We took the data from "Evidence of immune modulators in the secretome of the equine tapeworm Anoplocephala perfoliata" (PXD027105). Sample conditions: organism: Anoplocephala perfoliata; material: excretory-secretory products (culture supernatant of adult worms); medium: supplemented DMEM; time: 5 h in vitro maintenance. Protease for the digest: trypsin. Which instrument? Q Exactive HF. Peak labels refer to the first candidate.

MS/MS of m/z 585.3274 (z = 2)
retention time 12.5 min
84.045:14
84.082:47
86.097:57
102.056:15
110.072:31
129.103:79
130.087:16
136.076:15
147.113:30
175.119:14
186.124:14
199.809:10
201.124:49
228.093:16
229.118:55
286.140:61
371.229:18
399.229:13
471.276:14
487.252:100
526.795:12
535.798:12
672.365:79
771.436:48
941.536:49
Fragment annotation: {"y1 +K": 147.113, "y4 +PNE": 487.252, "y6 +GK": 672.365, "y7 +V": 771.436, "y9 +GI": 941.536, "y9++": 471.276, "y10++ +E": 535.798, "b2 +VE": 229.118, "b3 +G": 286.140, "b4 +I": 399.229, "y1-H2O": 129.103, "y1-NH3": 130.087, "y10-H2O++": 526.795, "a2": 201.124, "a4": 371.229, "int. GK": 186.124, "Imm-E-H2O": 84.045, "Imm-K-NH3": 84.082, "Imm-L/I": 86.097, "Imm-E": 102.056}
Proposed sequence: VEGIVGKPNEK
Confidence: very high
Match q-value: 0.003